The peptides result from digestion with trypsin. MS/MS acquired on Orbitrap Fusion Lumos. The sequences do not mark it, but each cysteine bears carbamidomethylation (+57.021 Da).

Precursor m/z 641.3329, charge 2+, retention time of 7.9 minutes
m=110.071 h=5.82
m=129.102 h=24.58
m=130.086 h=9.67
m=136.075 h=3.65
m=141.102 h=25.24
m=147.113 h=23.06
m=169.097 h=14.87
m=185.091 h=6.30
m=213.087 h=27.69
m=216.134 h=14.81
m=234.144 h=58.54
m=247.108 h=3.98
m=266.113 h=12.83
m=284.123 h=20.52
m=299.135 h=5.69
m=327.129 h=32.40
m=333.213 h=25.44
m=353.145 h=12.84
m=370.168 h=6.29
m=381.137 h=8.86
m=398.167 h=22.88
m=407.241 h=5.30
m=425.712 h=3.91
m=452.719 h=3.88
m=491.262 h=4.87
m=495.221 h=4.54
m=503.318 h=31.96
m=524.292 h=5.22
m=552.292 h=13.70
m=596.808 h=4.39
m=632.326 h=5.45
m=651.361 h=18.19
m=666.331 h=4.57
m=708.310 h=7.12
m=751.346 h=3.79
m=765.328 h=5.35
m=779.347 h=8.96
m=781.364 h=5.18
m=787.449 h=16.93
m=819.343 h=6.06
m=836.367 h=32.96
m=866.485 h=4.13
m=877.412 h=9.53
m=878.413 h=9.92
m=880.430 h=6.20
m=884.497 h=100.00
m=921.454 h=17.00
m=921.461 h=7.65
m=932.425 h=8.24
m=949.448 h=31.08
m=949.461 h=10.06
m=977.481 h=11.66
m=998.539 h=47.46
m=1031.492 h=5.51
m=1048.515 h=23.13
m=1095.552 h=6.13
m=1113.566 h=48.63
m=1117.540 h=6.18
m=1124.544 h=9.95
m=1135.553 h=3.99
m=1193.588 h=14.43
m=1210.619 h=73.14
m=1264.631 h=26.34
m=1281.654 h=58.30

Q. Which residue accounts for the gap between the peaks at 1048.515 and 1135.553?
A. The residue matching the gap of 87.038 is serine (S), residue mass 87.032.

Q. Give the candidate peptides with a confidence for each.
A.
  APDNPFHGIVSK - 99%

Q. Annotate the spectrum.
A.
ion	m/z
y1	147.113
y2	234.144
y3	333.213
y5	503.318
y7	787.449
y8	884.497
y9	998.539
y10	1113.566
y11	1210.619
b2	169.097
b3	284.123
b4	398.167
b5	495.221
b7	779.347
b8	836.367
b9	949.448
b10	1048.515
b11	1135.553
y1-H2O	129.102
y1-NH3	130.086
y2-H2O	216.134
y8-H2O	866.485
y9-NH3^2+	491.262
y10-H2O	1095.552
y11-NH3	1193.588
y11-H2O^2+	596.808
b3-H2O	266.113
b4-NH3	381.137
b8-NH3	819.343
b9-NH3	932.425
b10-NH3	1031.492
b11-H2O	1117.540
a2	141.102
a4	370.168
a7	751.346
a9	921.454
precursor-H2O^2+	632.326
precursor	1281.654
int. PD-CO	185.091
int. PD	213.087
int. PDN	327.129
int. HGIV	407.241
int. PFHGI	552.292
int. PFHGIV	651.361
int. PDNPFH	708.310
H immonium	110.071

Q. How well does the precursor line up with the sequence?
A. By calculation the m/z is 641.3329, which means an error of -0.1 ppm.